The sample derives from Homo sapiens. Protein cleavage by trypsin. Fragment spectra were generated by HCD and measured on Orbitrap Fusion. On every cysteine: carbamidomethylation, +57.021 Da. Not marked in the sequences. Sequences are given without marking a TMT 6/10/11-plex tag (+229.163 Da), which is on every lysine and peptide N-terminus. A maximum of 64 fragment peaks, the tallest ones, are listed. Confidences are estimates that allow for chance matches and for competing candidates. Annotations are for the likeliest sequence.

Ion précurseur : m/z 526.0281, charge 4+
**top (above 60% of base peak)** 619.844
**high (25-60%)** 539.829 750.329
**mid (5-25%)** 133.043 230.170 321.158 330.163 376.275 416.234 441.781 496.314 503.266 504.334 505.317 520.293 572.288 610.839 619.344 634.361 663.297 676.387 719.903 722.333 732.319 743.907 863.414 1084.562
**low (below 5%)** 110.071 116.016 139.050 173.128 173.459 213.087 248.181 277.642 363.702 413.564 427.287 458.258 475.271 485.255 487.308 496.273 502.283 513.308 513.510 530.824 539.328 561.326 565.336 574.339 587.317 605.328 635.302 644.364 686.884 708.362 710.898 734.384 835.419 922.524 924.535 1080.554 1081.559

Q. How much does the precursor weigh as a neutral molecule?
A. 2100.083 Da, i.e. (m/z − 1.00728) × 4.

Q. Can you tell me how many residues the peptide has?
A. Number of residues: 12.

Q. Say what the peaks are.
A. 133.04 -> Imm-C(cam), 230.17 -> tag ion, 376.28 -> y1, 413.56 -> y6^3, 416.23 -> b2, 475.27 -> a3, 485.26 -> b3-H2O, 487.31 -> y2-H2O, 496.31 -> y4^2, 503.27 -> b3, 505.32 -> y2, 530.82 -> y5-H2O^2, 539.83 -> y5^2, 574.34 -> int(SKE), 587.32 -> int(CSK-H2O), 605.33 -> int(CSK), 610.84 -> y6-H2O^2, 619.84 -> y6^2, 634.36 -> y3, 635.30 -> a4, 663.30 -> b4, 676.39 -> y7^2, 710.90 -> y8-H2O^2, 719.90 -> y8^2, 722.33 -> a5, 732.32 -> b5-H2O, 750.33 -> b5, 835.42 -> a6, 863.41 -> b6

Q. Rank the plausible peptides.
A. GESCSLCSKEEK
Reliability: confident

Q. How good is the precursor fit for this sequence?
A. By calculation the m/z is 526.0273, which means an error of +1.6 ppm.

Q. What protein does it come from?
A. GLIPR1-like protein 1 (GLIPR1L1, Q6UWM5), residues 186 to 197.

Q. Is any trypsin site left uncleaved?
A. n = 1; after K9.

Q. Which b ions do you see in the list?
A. b2, b3, b4, b5 and b6.